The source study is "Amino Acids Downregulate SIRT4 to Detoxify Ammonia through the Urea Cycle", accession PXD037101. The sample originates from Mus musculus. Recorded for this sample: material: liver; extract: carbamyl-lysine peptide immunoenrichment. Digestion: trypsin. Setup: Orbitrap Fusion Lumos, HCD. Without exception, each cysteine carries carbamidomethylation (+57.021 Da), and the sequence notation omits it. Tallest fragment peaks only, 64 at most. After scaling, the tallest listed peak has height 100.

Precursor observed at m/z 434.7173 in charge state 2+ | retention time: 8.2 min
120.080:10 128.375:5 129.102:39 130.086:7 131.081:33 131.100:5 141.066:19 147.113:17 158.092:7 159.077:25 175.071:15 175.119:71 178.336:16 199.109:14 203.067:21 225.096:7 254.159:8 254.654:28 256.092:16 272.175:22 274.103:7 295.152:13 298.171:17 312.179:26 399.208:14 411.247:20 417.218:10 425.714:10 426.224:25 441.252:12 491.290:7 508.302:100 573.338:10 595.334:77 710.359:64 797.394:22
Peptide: ASDSPVHR (99%)
Molecular formula: C35H57N13O13 | Intensity explained: 72% | Backbone bonds with an ion: 7 of 7 | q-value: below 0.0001 | Order not shown by the fragments: none
Peak annotations: 131.08 (a2) | 141.07 (b2-H2O) | 158.09 (y1-NH3) | 159.08 (b2) | 175.07 (int. SD-CO) | 175.12 (y1) | 203.07 (int. SD) | 254.65 (y4^2+) | 256.09 (b3-H2O) | 274.10 (b3) | 295.15 (y2-NH3) | 298.17 (y5^2+) | 312.18 (y2) | 411.25 (y3) | 425.71 (precursor-H2O^2+) | 508.30 (y4) | 595.33 (y5) | 710.36 (y6) | 797.39 (y7)